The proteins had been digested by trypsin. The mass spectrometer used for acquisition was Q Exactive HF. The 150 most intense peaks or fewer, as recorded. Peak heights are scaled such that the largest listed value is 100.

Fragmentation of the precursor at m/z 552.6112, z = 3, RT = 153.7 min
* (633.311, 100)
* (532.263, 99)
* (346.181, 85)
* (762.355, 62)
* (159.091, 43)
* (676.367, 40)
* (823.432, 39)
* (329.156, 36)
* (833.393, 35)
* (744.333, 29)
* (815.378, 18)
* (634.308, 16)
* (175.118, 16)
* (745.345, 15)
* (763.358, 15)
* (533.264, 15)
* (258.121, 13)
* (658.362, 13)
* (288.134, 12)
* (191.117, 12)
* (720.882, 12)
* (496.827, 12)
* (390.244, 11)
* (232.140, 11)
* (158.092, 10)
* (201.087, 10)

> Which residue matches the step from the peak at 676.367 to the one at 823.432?
Taking the difference yields 147.065, in agreement with phenylalanine (F), residue mass 147.068.

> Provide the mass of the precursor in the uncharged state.
1654.812 Da, obtained as 3 × (m/z − 1.00728).

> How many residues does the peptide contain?
Residue count: 14.

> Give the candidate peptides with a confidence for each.
1. KLGFTEFAETWNGR, 99%

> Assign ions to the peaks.
y1: 175.118
y2: 232.140
y3: 346.181
y4: 532.263
y5: 633.311
y6: 762.355
y7: 833.393
b6: 676.367
b7: 823.432
y1-NH3: 158.092
y3-NH3: 329.156
y4-NH3++: 258.121
y7-H2O: 815.378
b6-H2O: 658.362
int(AE): 201.087
int(TW): 288.134
imm(W): 159.091
y4 M+1: 533.264
y6 M+1: 763.358

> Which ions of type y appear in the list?
y1, y2, y3, y4, y5, y6 and y7.

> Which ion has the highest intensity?
For m/z 633.311, the assignment is y5: the last 5 residues (TWNGR), charge 1+.